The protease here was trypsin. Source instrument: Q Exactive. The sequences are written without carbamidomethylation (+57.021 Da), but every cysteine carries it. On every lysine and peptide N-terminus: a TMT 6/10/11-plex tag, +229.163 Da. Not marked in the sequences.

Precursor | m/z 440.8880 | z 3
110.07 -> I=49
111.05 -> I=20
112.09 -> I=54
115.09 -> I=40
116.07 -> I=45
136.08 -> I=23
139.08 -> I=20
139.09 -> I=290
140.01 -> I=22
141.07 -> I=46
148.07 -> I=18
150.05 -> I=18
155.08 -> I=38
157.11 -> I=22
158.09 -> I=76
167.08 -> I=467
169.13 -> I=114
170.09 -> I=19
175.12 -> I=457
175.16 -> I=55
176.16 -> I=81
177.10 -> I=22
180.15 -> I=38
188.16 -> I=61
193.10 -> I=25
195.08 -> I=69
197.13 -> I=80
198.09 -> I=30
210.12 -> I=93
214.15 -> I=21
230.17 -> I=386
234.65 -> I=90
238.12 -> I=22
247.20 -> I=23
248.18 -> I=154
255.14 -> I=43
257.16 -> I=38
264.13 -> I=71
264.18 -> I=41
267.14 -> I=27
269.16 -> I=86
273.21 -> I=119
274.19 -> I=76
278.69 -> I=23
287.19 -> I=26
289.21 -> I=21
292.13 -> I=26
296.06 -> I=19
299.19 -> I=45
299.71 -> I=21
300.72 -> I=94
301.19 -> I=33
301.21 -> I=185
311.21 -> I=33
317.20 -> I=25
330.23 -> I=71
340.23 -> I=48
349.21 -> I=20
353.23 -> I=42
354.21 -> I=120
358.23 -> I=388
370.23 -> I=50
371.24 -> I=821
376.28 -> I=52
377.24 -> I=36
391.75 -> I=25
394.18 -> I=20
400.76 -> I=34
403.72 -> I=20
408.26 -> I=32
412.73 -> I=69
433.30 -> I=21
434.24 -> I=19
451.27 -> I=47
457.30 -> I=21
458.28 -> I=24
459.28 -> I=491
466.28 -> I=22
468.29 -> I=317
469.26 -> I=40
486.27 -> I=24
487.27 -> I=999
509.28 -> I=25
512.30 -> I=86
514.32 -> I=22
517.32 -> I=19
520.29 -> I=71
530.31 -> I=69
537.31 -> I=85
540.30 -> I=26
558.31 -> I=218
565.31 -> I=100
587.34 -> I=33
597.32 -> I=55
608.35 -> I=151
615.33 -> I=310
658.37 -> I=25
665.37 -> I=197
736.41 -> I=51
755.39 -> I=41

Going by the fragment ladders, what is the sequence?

The precursor has m/z 440.8880 and charge 3+, which gives a neutral mass of 1319.642 Da.

Beginning at water plus a proton (19.018), read the y ions from the C-terminus:
y1 175.12: +156.10 = R
y2 274.19: +99.07 = V
y3 371.24: +97.05 = P
y4 468.29: +97.05 = P
Whole peptide (MH+) minus the last y ion: 852.36 = a stretch of undetermined residues

b ladder as read from the N-terminus, with a proton (1.007) as the base:
b1 301.21: +300.20 = A with the terminal +229.16
b2 358.23: +57.02 = G
b3 487.27: +129.04 = E
b4 558.31: +71.04 = A
b5 615.33: +57.02 = G

From b 615.33, y 468.29 and the neutral mass: 238.04 = a stretch of undetermined residues

The steps fix AGEAG(238.04 Da)PPVR, where a mass stands for residues that they leave open.

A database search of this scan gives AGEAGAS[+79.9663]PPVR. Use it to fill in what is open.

238.04 Da is AS[+79.9663], whose residues add up to 238.035.
Its calculated mass is 1319.644 Da, and the precursor gives 1319.642.

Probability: 99%
Fragment matches: 487.27 b3, 371.24 y3, 459.28 a3, 175.12 y1, 358.23 b2, 230.17 whole tag, 468.29 y4, 615.33 b5, 558.31 b4, 665.37 y7-H3PO4, 301.21 b1, 608.35 y6-H3PO4, 354.21 y3-NH3, 273.21 a1, 169.13 int(PV-CO), 234.65 y4++, 269.16 y5-H3PO4++, 537.31 y5-H3PO4, 197.13 int(PV), 158.09 y1-NH3, 274.19 y2, 330.23 a2, 530.31 a4, 597.32 b5-H2O, 112.09 R-NH3 immonium, 736.41 y8-H3PO4, 451.27 y4-NH3, 353.23 y3-H2O, 755.39 b7-H3PO4, 469.26 b3-H2O, 257.16 y2-NH3, 587.34 a5, 540.30 b4-H2O, 157.11 y1-H2O, 296.06 int(GAS[+79.9663])